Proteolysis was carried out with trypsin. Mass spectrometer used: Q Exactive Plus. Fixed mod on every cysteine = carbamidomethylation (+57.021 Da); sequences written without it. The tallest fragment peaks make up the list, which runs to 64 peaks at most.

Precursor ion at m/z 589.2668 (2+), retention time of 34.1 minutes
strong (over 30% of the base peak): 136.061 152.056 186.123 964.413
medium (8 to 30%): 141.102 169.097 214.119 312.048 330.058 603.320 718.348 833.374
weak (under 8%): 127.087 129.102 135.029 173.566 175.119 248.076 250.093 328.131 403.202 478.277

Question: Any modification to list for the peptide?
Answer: None to report.

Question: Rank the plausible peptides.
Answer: NVMDDSINNR (confidence 0.99)

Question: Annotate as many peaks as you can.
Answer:
- y(1), 175.119
- a(2), 186.123
- b(2), 214.119
- b(3)-17, 328.131
- y(3), 403.202
- y(5), 603.320
- y(6), 718.348
- y(7), 833.374
- y(8), 964.413